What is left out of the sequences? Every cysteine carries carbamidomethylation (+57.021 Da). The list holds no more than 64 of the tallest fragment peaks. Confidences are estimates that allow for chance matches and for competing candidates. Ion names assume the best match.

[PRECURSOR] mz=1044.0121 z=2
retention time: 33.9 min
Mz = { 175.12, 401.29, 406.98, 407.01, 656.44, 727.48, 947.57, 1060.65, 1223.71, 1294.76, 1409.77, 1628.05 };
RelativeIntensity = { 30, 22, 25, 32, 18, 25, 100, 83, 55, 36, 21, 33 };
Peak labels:
- 175.12: y1 +R
- 401.29: y3 +IL
- 656.44: y6 +AAI
- 727.48: y7 +A
- 947.57: y9 +GY
- 1060.65: y10 +L
- 1223.71: y11 +Y
- 1294.76: y12 +A
- 1409.77: y13 +D
Best match: VDSDM[Oxidation]NDAYLGYAAAIILR, high
Modified residues: oxidation on M5; Formula: C91H143N23O31S; Mass error: +2.7 ppm; Intensity explained: 81%; Source protein: Integrin alpha-M (ITGAM, P11215); Position in protein: 395-413; Residues whose order the peaks leave open: V1-N6, G11-Y12, A14-I16

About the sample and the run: The sample originates from Homo sapiens. Conditions of this sample: material: neutrophil extracellular trap proteins (nuclease-released); treatment: PMA (phorbol 12-myristate 13-acetate); dose: 50 nM; time: 4 h stimulation; medium: RPMI 1640 with 2% human AB serum. Peptides were generated by digestion with trypsin. The instrument in this experiment was Q Exactive.